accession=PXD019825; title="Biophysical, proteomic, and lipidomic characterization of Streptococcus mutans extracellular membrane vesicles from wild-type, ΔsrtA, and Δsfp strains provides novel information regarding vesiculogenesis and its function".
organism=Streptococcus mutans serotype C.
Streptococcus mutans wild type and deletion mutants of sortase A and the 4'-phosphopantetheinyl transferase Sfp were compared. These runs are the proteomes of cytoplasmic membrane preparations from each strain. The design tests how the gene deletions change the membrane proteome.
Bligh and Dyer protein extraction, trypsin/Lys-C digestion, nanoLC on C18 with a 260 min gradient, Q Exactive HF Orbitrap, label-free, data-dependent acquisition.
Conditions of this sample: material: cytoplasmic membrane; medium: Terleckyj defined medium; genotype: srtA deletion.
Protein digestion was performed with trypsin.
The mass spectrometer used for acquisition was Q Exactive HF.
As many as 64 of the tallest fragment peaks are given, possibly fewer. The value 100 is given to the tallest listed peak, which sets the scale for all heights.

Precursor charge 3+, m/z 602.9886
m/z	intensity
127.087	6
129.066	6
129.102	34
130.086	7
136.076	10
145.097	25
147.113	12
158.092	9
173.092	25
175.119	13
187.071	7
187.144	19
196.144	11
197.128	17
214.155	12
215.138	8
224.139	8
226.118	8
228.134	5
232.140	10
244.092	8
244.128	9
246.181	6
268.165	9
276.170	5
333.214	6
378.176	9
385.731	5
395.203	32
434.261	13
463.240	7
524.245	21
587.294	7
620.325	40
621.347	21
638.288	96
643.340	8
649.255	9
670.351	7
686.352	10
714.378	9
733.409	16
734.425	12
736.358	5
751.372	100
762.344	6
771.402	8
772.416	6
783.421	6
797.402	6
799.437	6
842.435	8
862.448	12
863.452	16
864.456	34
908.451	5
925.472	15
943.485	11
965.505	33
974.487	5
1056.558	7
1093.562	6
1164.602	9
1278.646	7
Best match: ATIDKNAQTLLNEYGR, fairly high
PTMs: none
Calculated mass: 1805.9272 Da
Explained intensity: 62%
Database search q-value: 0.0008
Protein match: Pyruvate kinase (pyk, A0AAX1K3G1)
Residues: 357-372
Taxon: Streptococcus mutans
Observed mass: 1805.944 Da
Peak assignments: immonium Y 136.08, a(2) 145.10, y(1)-NH3 158.09, b(2) 173.09, y(1) 175.12, TI-CO internal 187.14, TI-H2O internal 197.13, TI internal 215.14, LN internal 228.13, y(2) 232.14, NE internal 244.09, DK internal 244.13, b(3)-H2O 268.17, y(3)-NH3 378.18, y(3) 395.20, b(9)-H2O++ 463.24, y(4) 524.25, y(5) 638.29, b(6) 643.34, b(7) 714.38, y(6) 751.37, b(8) 842.44, y(7) 864.46, b(9)-H2O 925.47, b(9) 943.49, y(8) 965.51, b(10) 1056.56, y(9) 1093.56, y(10) 1164.60, y(11) 1278.65